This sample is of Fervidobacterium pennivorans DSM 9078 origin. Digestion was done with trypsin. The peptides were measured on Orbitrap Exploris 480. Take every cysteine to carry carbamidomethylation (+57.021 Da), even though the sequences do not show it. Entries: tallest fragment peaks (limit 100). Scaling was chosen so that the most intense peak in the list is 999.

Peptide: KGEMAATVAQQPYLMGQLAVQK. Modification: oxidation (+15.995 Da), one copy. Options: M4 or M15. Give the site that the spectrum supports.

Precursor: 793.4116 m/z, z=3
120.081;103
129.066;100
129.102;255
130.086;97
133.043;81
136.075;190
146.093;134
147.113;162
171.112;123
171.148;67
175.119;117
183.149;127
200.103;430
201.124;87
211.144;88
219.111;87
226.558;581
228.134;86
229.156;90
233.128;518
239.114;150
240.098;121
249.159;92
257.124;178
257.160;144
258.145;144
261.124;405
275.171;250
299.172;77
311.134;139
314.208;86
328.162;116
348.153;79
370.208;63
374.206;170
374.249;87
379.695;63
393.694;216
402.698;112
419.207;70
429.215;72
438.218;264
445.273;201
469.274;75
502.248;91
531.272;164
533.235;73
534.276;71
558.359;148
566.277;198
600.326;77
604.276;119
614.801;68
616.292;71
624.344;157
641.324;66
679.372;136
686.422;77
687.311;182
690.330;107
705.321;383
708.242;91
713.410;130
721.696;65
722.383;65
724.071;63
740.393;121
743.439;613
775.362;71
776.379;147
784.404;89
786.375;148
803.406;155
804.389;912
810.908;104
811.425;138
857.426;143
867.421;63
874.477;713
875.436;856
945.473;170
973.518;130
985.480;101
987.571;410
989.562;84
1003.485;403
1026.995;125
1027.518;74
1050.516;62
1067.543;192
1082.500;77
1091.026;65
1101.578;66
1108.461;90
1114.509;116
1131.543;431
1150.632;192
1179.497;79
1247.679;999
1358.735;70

M4 is the modified position, so the peptide reads KGEM(+15.99)AATVAQQPYLMGQLAVQK. M4, not M15, is consistent with b8 at 804.389, b9 at 875.436 and y11 at 1247.679.

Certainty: 0.99
Ions assigned: 129.102 (y1-H2O), 130.086 (y1-NH3), 136.075 (imm. Y), 147.113 (y1), 171.112 (int(VA)), 200.103 (int(AQ)), 201.124 (int(TV)), 228.134 (int(VQ)), 233.128 (int(PY-CO)), 257.124 (int(QQ)), 257.160 (y2-H2O), 258.145 (y2-NH3), 261.124 (int(PY)), 275.171 (y2), 299.172 (int(VAQ)), 328.162 (int(AQQ)), 370.208 (int(GQLA)), 374.206 (int(PYL)), 393.694 (b8-H2O 2+), 402.698 (b8 2+), 429.215 (b9-H2O 2+), 438.218 (b9 2+), 445.273 (y4), 502.248 (b10 2+), 533.235 (b5), 558.359 (y5), 566.277 (b11 2+), 604.276 (b6), 614.801 (b12 2+), 624.344 (y11 2+), 641.324 (b7-CH4SO), 686.422 (y6), 687.311 (b7-H2O), 690.330 (int(PYLMGQ)), 705.321 (b7), 740.393 (b8-CH4SO), 743.439 (y7), 786.375 (b8-H2O), 804.389 (b8), 811.425 (b9-CH4SO), 857.426 (b9-H2O), 874.477 (y8), 875.436 (b9), 985.480 (b10-H2O), 987.571 (y9), 1003.485 (b10), 1067.543 (b11-CH4SO), 1114.509 (b11-NH3), 1131.543 (b11), 1150.632 (y10), 1247.679 (y11)